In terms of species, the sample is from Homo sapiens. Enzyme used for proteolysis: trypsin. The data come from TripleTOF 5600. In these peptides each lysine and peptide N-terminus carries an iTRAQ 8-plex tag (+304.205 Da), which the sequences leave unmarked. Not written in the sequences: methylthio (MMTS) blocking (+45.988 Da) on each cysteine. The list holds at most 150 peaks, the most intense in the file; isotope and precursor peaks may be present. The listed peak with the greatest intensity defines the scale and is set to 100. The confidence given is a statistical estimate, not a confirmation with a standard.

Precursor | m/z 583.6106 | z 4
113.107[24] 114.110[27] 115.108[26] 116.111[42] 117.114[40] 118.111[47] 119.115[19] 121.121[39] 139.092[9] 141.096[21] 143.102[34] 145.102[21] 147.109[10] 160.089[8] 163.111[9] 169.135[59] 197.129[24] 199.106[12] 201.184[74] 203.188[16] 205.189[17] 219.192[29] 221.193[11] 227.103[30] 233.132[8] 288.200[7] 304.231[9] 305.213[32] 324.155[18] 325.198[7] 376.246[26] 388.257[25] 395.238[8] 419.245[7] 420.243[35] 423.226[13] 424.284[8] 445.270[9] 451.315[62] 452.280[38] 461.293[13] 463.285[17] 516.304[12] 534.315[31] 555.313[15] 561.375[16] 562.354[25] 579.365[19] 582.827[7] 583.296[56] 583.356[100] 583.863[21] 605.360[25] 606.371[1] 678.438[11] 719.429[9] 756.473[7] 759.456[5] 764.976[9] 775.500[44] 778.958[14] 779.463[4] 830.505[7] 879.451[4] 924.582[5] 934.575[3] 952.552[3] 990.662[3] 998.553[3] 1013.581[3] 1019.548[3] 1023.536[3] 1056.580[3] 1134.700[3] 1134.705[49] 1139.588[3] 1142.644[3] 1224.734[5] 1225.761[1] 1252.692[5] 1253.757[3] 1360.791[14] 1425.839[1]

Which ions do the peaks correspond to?
451.315 y1, 1134.705 b6, 118.111 reporter, 775.500 y4, 116.111 reporter, 117.114 reporter, 121.121 reporter, 305.213 intact tag, 534.315 b3, 114.110 reporter, 115.108 reporter, 376.246 b1, 388.257 y4(2+), 562.354 y2-NH3, 605.360 b4, 113.107 reporter, 579.365 y2, 119.115 reporter, 324.155 internal-PEP, 463.285 b2, 778.958 b10(2+), 1360.791 b8, 516.304 b3-H2O, 678.438 y3, 445.270 b2-H2O, 779.463 b10(2+) 13C

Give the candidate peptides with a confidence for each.
ASAAPKPEPVPVQK [very strong, 99%]

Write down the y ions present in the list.
y1, y2, y3 and y4.